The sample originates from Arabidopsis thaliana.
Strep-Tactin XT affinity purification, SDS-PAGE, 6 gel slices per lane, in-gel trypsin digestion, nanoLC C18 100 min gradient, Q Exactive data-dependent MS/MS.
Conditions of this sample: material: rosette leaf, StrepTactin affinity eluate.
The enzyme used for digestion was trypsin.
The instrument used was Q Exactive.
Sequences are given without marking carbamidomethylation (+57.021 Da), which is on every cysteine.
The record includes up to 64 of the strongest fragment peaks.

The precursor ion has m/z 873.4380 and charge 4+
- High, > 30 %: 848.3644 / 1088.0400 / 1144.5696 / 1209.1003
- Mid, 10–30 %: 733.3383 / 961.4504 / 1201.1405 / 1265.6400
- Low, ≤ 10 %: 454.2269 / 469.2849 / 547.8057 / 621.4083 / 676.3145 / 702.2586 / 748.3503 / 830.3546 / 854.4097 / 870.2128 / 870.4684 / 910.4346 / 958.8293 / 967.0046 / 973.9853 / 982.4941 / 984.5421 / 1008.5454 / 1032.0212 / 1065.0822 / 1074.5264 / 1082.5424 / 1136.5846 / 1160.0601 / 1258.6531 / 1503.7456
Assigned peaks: y6+ (676.3145), y7+ +G (733.3383), y8+ +D (848.3644), y9+ +L (961.4504), y10+ +L (1074.5264), b5+ (469.2849), b14+ (1503.7456), b18++ (982.4941), b21++ +PGG (1088.0400), b22++ +L (1144.5696), b23++ +E (1209.1003), b24++ +L (1265.6400), y8-H2O+ (830.3546), b18-NH3++ (973.9853)
What it could be:
1) VGQALGLSTEWSHHPLYSPGGLELLDGGEDVEK | highly likely
Elemental formula: C155H236N40O52
Precursor error: +5.1 ppm
Cleavages seen: 10 of 32